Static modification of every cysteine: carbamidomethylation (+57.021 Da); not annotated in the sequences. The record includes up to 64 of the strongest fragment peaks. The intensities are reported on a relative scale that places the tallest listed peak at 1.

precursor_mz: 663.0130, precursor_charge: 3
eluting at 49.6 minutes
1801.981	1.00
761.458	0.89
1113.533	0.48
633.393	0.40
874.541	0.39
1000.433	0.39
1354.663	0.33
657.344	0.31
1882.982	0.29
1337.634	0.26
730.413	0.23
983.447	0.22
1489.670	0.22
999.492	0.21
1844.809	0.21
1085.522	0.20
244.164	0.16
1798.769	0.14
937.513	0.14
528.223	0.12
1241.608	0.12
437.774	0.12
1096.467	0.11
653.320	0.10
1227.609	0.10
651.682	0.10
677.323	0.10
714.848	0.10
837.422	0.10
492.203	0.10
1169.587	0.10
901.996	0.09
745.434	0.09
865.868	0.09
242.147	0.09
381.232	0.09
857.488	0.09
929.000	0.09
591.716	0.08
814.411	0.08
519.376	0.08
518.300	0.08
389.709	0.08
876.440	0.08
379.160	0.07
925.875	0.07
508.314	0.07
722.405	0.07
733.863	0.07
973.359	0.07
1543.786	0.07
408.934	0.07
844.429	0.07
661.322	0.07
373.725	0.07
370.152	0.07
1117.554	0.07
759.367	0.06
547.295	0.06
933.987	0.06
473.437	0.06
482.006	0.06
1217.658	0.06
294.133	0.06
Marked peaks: 244.164 -> y(2); 381.232 -> y(6)²⁺; 437.774 -> y(7)²⁺; 492.203 -> b(9)-NH3²⁺; 518.300 -> int(LLQY); 633.393 -> y(5); 657.344 -> parent-NH3³⁺; 730.413 -> y(12)²⁺; 759.367 -> b(13)²⁺; 761.458 -> y(6); 874.541 -> y(7); 1000.433 -> b(9); 1337.634 -> b(12)-NH3; 1354.663 -> b(12); 1801.981 -> y(15)
Putative IDs:
* NADNIDKDNLLQYIIPK (highly likely, 90%)
Elemental formula: C88H143N23O29
Calculated mass: 1986.0422 Da
Intensity explained: 47%
From protein: ATP-dependent Clp protease ATP-binding subunit ClpX (clpX, A5FJ88)
Taxon: Flavobacterium johnsoniae
Neutral mass: 1986.017 Da

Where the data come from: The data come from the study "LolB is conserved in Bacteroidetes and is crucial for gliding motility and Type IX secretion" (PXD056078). organism=Flavobacterium johnsoniae. Membranes pelleted by ultracentrifugation, inner membrane solubilized with N-lauroylsarcosine; FASP trypsin digestion; nanoElute2 60 min gradient, C18 25 cm column; timsTOF Pro PASEF; PEAKS label-free quantification. Proteolysis was carried out with trypsin. MS instrument: timsTOF Pro.